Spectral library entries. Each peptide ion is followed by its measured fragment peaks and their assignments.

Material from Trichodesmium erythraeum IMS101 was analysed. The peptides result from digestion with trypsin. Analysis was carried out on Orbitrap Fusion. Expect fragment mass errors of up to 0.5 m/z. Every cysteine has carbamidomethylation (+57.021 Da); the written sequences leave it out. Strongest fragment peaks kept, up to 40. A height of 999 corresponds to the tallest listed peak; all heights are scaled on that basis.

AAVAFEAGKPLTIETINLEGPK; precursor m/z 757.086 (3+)
> 129.18  771
> 143.08  284 <b(2)>
> 183.14  309
> 186.17  443
> 187.15  393
> 197.13  350
> 219.12  287
> 242.16  922 <b(3)>
> 262.07  350
> 277.08  391
> 301.23  618 <y(3)>
> 311.16  339
> 348.12  405
> 375.22  307
> 401.20  548
> 429.23  377
> 430.25  298
> 543.25  296 <y(5)>
> 589.32  282 <b(6)>
> 657.31  626 <y(6)>
> 662.28  309
> 750.33  519 <b(15)++>
> 770.41  379 <y(7)>
> 806.46  342
> 849.35  292
> 871.40  636 <y(8)>
> 872.44  380 <y(8) M+1>
> 964.45  277
> 1000.47  739 <y(9)>
> 1001.47  582 <y(9) M+1>
> 1015.49  270
> 1035.38  270
> 1113.57  274 <y(10)>
> 1114.54  270
> 1132.46  458
> 1214.60  340 <y(11)>
> 1215.58  383
> 1424.71  724 <y(13)>
> 1425.73  999
> 1426.73  402
Assignment confidence: 99%

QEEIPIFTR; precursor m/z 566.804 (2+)
> 175.13  59 <y(1)>
> 183.16  47
> 195.07  40
> 197.14  36
> 212.09  72
> 213.15  57
> 230.06  49 <a(2)>
> 240.09  87 <b(2)-H2O>
> 241.02  111 <b(2)-NH3>
> 252.11  36
> 258.09  48
> 276.16  35 <y(2)>
> 317.15  55 <y(5)++>
> 352.05  34
> 369.09  129 <b(3)-H2O>
> 370.11  74
> 387.14  81 <b(3)>
> 406.19  52 <y(3)-NH3>
> 423.19  124 <y(3)>
> 454.19  42
> 482.26  56 <b(4)-H2O>
> 536.27  66 <y(4)>
> 557.73  115 <precursor-H2O++>
> 558.20  92
> 616.33  88 <y(5)-NH3>
> 633.34  999 <y(5)>
> 634.33  283 <y(5) M+1>
> 639.22  37
> 746.46  114 <y(6)>
> 747.45  59 <y(6) M+1>
> 752.33  43
> 753.32  40
> 851.44  47
> 852.42  40
> 871.43  39
> 872.40  45
> 875.49  209 <y(7)>
> 876.42  120 <y(7) M+1>
> 911.48  50
> 1004.46  53 <y(8)>
Assignment confidence: 99%

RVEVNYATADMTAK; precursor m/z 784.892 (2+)
> 147.01  288 <y(1)>
> 218.18  315 <y(2)>
> 288.00  301
> 319.14  507 <y(3)>
> 432.19  354
> 575.16  344
> 593.31  285
> 598.28  327 <b(5)>
> 602.07  339
> 607.00  320
> 631.89  337
> 636.42  790 <y(6)>
> 646.26  571
> 658.69  338
> 661.62  999
> 686.02  280
> 699.27  279
> 700.30  456
> 701.03  528
> 703.78  283
> 707.09  633 <y(13)++>
> 714.65  312
> 734.70  360
> 752.86  660
> 761.29  383 <b(6)>
> 765.17  461
> 771.87  858
> 788.89  753
> 790.87  437
> 793.32  284
> 804.41  282 <a(7)>
> 832.34  486 <b(7)>
> 833.40  494
> 849.48  304
> 855.08  277
> 892.13  345
> 1022.76  412
> 1119.53  989 <b(10)>
> 1120.49  833 <b(10) M+1>
> 1308.54  300
Assignment confidence: 99%

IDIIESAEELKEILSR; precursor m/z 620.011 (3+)
> 183.11  202
> 199.13  570
> 201.17  675 <a(2)>
> 215.16  235
> 229.12  939 <b(2)>
> 243.06  291
> 262.04  230 <y(2)>
> 288.19  270
> 342.14  407 <b(3)>
> 485.22  210 <y(8)-H2O++>
> 488.30  507 <y(4)>
> 584.32  286 <b(5)>
> 594.30  232
> 594.70  291 <y(10)++>
> 617.35  776 <y(5)>
> 628.84  195 <y(11)-H2O++>
> 637.83  746 <y(11)++>
> 638.27  540
> 693.31  250 <y(12)-H2O++>
> 693.80  391
> 702.28  999 <y(12)++>
> 702.81  814
> 745.43  880 <y(6)>
> 746.45  260 <y(6) M+1>
> 758.83  746
> 759.34  871 <y(13)++>
> 759.80  192
> 815.46  372 <y(14)++>
> 858.50  620 <y(7)>
> 859.52  280 <y(7) M+1>
> 873.45  243 <y(15)++>
> 987.48  653 <y(8)>
> 988.54  263 <y(8) M+1>
> 1116.58  514 <y(9)>
> 1117.50  281 <y(9) M+1>
> 1187.60  305 <y(10)>
> 1274.67  419 <y(11)>
> 1275.64  598
> 1403.61  510 <y(12)>
> 1404.66  392 <y(12) M+1>
Assignment confidence: 99%